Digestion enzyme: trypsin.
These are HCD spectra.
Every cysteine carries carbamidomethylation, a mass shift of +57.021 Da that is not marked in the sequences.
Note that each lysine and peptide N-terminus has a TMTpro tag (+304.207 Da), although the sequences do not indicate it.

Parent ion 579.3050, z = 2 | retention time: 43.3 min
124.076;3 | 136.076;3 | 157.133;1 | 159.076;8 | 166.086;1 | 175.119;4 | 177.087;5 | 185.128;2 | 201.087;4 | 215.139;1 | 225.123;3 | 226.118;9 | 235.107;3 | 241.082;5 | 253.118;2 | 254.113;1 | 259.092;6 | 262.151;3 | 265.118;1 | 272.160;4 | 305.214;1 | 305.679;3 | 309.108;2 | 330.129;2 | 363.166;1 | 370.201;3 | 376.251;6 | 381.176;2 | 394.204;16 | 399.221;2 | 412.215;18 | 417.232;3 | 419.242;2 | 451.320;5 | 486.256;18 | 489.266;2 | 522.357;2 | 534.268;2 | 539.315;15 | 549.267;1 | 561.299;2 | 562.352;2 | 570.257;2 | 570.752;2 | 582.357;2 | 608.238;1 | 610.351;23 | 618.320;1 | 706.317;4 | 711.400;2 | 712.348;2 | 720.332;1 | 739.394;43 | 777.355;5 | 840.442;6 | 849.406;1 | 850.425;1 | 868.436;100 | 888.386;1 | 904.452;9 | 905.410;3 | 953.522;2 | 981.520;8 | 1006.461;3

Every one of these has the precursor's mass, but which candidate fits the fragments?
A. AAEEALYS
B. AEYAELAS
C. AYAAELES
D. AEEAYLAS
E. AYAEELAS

Answer: E

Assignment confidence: 99%
Explained peaks:
177.087,y2 +AS
376.251,b1 +A
539.315,b2 +Y
610.351,b3 +A
739.394,b4 +E
868.436,b5 +E
981.520,b6 +L
159.076,y2-H2O
272.160,y3-H2O
850.425,b5-H2O
582.357,a3
711.400,a4
840.442,a5
953.522,a6
157.133,internal-LA-CO
185.128,internal-LA
201.087,internal-AE
235.107,internal-YA
241.082,internal-EE-H2O
259.092,internal-EE
330.129,internal-AEE
136.076,imm(Y)
305.214,whole tag